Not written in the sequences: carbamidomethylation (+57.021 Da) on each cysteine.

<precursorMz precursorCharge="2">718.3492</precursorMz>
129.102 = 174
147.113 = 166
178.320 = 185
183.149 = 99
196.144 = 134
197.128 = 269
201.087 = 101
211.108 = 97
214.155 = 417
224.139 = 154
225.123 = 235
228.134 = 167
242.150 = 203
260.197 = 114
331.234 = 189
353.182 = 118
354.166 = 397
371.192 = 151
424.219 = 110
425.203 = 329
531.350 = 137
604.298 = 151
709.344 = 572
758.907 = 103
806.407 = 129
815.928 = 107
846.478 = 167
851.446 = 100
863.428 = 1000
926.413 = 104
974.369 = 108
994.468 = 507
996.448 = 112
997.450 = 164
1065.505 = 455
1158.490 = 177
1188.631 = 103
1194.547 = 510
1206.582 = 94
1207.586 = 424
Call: QLEAMGCDSIAIK (0.99)
Mods: only the fixed ones
Elemental formula: C59H102N16O21S2
Share of listed intensity explained: 71%
Bonds covered: 9 of 12
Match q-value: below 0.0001
Precursor neutral mass: 1434.684 Da
Explained peaks: y1 at 147.113 | y2 at 260.197 | y3 at 331.234 | y5 at 531.350 | y7 at 806.407 | y8 at 863.428 | y9 at 994.468 | y10 at 1065.505 | y11 at 1194.547 | b2 at 242.150 | b3 at 371.192 | y1-H2O at 129.102 | b2-H2O at 224.139 | b2-NH3 at 225.123 | b3-H2O at 353.182 | b3-NH3 at 354.166 | b4-H2O at 424.219 | b4-NH3 at 425.203 | b9-H2O at 974.369 | b11-H2O at 1158.490 | a2 at 214.155 | precursor-H2O++ at 709.344 | int(EA) at 201.087

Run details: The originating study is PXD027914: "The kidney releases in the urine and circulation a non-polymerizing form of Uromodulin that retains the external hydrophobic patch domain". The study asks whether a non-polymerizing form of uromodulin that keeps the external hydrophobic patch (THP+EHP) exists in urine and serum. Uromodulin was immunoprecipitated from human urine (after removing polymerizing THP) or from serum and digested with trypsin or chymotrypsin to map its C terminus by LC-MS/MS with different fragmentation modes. Sample conditions: organism: Homo sapiens; method: Orbitrap Fusion Lumos, trypsin digest, EThcD. Peptides were produced with trypsin as the protease. The data were collected using HCD fragmentation.